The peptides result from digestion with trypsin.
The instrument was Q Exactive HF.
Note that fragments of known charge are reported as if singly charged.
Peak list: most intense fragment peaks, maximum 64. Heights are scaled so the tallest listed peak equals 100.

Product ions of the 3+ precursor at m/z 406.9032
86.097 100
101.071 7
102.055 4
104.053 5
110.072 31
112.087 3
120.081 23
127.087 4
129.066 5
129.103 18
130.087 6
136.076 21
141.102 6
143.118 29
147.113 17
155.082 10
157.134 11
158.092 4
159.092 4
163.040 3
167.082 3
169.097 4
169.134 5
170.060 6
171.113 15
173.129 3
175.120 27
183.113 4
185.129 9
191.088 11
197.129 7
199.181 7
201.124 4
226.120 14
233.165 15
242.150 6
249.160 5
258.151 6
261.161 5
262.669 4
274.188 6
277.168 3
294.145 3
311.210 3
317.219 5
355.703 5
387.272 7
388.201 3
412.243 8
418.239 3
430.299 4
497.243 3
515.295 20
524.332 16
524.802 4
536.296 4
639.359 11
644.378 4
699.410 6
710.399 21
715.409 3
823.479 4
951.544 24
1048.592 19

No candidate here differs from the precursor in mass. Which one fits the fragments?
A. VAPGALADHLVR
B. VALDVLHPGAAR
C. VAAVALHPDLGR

Option A. Matched b and y fragment ions: 14 for A, 4 for B and 5 for C.

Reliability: 0.99
What each peak is:
m/z 86.097: immonium L/I
m/z 101.071: int GA-28
m/z 110.072: immonium H
m/z 112.087: immonium R-17
m/z 127.087: int PG-28
m/z 129.066: int GA
m/z 141.102: int AP-28
m/z 143.118: a2
m/z 155.082: int PG
m/z 157.134: int AL-28
m/z 158.092: y1-17
m/z 169.097: int AP
m/z 171.113: b2
m/z 175.120: y1
m/z 185.129: int AL
m/z 226.120: int APG
m/z 242.150: int GAL
m/z 262.669: y4^2
m/z 274.188: y2
m/z 355.703: y6^2
m/z 387.272: y3
m/z 412.243: y7^2
m/z 524.332: y4
m/z 524.802: y10^2
m/z 639.359: y5
m/z 710.399: y6
m/z 823.479: y7
m/z 951.544: y9
m/z 1048.592: y10